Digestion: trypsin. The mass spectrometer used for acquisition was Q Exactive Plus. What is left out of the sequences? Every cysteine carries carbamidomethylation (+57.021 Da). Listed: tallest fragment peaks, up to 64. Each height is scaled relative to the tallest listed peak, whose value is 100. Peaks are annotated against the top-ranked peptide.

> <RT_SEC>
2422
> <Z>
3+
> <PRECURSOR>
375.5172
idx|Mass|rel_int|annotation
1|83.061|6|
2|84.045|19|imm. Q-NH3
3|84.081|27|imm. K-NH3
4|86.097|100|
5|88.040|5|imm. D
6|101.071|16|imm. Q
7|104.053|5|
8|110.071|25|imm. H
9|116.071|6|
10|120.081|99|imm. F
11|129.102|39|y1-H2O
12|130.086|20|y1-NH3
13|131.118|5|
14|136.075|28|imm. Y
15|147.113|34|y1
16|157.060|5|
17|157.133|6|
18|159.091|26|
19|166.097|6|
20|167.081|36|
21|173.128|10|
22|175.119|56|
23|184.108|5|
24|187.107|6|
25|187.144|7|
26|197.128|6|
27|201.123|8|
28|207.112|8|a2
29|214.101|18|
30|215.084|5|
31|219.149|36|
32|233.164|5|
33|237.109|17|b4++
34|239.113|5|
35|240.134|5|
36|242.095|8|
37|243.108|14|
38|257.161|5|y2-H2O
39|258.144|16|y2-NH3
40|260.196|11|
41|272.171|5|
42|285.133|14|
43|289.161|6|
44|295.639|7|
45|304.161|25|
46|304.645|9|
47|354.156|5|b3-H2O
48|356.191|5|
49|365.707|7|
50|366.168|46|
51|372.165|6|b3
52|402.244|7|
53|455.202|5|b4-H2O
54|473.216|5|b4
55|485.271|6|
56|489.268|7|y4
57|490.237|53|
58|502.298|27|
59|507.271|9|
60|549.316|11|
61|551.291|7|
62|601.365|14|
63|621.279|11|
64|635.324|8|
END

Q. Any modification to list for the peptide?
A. Negative.

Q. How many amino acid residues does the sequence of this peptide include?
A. It contains 9 residues.

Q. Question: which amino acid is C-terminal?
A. K, lysine.

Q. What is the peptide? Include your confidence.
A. SFHTYDVQK
Assignment confidence: very strong

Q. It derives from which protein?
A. WD repeat domain 36 (Wdr36, Q3TAQ9), residues 52 to 60.

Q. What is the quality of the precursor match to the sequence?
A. The theoretical value, m/z 375.5172, yields a relative error of 0.0 ppm.

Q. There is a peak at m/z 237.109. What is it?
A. m/z 237.109 is due to b4++, that is, the first 4 residues (SFHT), charge 2+.

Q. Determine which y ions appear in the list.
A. y1 and y4.